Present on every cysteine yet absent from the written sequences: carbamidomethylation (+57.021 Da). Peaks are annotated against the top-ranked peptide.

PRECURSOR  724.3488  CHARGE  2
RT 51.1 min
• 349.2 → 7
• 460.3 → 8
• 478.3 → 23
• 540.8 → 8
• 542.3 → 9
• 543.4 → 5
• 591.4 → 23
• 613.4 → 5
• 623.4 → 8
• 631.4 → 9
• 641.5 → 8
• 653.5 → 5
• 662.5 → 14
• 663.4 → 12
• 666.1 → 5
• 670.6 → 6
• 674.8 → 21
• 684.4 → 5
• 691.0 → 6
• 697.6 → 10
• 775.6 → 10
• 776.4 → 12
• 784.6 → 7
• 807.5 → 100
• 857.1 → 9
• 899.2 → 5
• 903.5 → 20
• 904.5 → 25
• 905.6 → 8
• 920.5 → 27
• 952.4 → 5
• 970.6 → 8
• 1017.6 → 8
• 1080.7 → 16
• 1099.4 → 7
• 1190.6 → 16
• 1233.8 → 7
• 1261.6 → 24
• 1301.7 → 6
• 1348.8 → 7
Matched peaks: -
Peptide: no peptide assigned
Neutral mass: 1446.683 Da

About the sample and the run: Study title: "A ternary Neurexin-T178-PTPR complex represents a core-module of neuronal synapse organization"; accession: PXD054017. Species listed for the study: Mus musculus and Rattus norvegicus. Conditions of this sample: material: brain membrane fraction; treatment: affinity purification with anti-TAFA2; method: Orbitrap Elite, CID top10. Peptides were generated by digestion with trypsin. MS2 fragmentation method: CID. Low-resolution MS/MS; allow 0.5 m/z on fragment masses.